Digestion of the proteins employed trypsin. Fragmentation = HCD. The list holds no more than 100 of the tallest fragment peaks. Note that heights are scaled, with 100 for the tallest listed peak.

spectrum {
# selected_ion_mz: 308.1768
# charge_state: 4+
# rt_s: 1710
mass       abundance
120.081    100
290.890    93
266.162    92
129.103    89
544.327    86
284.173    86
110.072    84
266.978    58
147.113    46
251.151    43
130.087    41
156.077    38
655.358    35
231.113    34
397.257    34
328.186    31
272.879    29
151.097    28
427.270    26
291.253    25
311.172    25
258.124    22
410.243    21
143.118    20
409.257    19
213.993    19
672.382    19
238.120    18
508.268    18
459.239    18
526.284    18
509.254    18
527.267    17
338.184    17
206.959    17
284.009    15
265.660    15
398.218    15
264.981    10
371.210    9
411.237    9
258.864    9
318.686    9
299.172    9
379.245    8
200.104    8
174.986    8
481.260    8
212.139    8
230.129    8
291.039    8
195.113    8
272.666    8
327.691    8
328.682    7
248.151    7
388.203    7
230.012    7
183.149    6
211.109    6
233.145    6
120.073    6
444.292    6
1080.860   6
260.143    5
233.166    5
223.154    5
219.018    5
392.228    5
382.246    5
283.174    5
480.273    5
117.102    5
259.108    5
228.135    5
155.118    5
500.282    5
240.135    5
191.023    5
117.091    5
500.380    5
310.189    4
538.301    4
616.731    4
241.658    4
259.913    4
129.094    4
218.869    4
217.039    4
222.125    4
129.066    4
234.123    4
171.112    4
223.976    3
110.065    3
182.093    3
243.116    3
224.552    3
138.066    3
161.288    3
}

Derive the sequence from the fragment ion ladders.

For precursor m/z 308.1768 and charge 4+: neutral mass 1228.678 Da.

y ladder as read from the C-terminus, with water plus a proton (19.018) as the base:
y1 147.113: +128.095 = K
y2 284.173: +137.060 = H
y3 397.257: +113.084 = L/I
y4 544.327: +147.070 = F
y5 672.382: +128.055 = Q
Going from the last y ion to the whole peptide (MH+): 557.30 = an unassigned stretch

Series: b; read from: N-terminus; start: a proton (1.007):
b2 260.143: +259.136 = a gap that fits K + M (order open)
b3 388.203: +128.060 = Q
b4 459.239: +71.036 = A

The complement of y 672.382 lies 99.07 from b 459.239: V

The steps fix <gap 259.136>QAVQFLHK, where a mass stands for residues that they leave open. L is written for L/I.

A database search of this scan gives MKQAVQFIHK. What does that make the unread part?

MK weighs 259.135, for the gap of 259.136.
The whole peptide comes to 1228.675 Da, against 1228.678 measured.

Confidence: 99%
Marked peaks: 110.072 imm(H); 120.081 imm(F); 129.103 y1-H2O; 130.087 y1-NH3; 147.113 y1; 243.116 b2-NH3; 260.143 b2; 266.162 y2-H2O; 272.666 y4++; 284.173 y2; 299.172 internal QAV; 328.186 y5-NH3++; 379.245 y3-H2O; 388.203 b3; 397.257 y3; 398.218 internal FIH; 427.270 internal KQAV; 459.239 b4; 544.327 y4; 655.358 y5-NH3; 672.382 y5